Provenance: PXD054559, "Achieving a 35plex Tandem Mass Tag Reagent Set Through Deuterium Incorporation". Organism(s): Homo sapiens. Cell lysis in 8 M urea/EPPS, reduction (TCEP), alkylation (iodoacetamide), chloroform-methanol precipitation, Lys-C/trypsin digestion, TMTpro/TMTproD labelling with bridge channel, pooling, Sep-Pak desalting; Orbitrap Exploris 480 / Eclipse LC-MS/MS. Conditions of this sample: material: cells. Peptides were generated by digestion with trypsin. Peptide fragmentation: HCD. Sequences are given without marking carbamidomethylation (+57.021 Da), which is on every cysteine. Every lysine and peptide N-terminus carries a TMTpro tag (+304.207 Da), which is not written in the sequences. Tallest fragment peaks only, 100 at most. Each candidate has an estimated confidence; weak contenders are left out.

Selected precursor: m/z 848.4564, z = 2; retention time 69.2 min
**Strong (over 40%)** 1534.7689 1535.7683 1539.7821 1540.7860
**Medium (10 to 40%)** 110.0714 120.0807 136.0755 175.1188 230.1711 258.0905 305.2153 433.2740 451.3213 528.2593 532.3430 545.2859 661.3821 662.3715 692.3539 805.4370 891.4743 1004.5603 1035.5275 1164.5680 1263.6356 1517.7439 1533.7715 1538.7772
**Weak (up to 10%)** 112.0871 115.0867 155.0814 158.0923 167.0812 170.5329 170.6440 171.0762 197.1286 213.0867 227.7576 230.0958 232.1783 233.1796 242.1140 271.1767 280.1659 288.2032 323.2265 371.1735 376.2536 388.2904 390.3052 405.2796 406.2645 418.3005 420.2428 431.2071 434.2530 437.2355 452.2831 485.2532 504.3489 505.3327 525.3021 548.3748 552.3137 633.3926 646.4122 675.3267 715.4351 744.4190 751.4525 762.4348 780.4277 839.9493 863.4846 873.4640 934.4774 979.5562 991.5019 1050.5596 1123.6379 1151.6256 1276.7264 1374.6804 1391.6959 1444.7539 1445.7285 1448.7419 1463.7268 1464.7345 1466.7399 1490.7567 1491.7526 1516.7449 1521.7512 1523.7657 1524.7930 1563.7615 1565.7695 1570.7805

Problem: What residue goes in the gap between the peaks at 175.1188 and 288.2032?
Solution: Observed 113.0844, residue mass 113.0841, matched to leucine or isoleucine (L/I).

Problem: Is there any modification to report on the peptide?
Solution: None.

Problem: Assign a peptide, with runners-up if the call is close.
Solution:
#1 QVETELFPCLR [high, 99%]

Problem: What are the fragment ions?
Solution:
112.0871 immonium R-NH3
120.0807 immonium F
158.0923 y1-NH3
175.1188 y1
271.1767 y2-NH3
288.2032 y2
305.2153 intact tag
371.1735 int. PCL
405.2796 a1
431.2071 y3-NH3
433.2740 b1
504.3489 a2
528.2593 y4-NH3
532.3430 b2
545.2859 y4
633.3926 a3
661.3821 b3
675.3267 y5-NH3
692.3539 y5
744.4190 b4-H2O
762.4348 b4
805.4370 y6
839.9493 precursor-NH3^2
863.4846 a5
873.4640 b5-H2O
891.4743 b5
934.4774 y7
1004.5603 b6
1035.5275 y8
1123.6379 a7
1151.6256 b7
1164.5680 y9
1263.6356 y10
1391.6959 b9-NH3

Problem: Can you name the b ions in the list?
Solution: b1, b2, b3, b4, b5, b6 and b7.